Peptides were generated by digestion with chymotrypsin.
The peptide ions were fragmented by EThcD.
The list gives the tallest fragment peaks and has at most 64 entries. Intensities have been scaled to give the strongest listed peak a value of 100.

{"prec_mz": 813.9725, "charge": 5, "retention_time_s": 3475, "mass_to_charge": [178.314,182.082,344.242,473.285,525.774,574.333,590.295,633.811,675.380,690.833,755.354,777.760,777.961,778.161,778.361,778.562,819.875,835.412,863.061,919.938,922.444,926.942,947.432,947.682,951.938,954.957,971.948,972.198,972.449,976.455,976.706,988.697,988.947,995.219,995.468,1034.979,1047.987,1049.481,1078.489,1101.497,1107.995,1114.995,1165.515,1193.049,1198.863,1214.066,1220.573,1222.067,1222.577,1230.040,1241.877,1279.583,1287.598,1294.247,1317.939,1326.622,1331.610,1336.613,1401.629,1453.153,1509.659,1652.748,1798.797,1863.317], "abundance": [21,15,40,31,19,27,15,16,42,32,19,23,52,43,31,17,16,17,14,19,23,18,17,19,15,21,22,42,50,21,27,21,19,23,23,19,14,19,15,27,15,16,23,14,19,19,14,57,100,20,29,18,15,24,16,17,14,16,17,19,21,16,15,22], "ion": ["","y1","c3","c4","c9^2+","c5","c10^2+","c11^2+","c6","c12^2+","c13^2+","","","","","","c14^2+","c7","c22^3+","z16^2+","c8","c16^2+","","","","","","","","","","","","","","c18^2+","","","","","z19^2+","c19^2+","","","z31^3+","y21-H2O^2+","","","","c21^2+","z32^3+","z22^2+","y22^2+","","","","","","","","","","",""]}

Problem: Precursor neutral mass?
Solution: First m/z − 1.00728, then × 5: 4064.826 Da.

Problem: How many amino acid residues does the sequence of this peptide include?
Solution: 35 amino acid residues.

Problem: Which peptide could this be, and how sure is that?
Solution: VARETTC[Carbamidomethyl]SKESNEELTESC[Carbamidomethyl]ETKKLGQSLDC[Carbamidomethyl]NAEVY, firm, 99%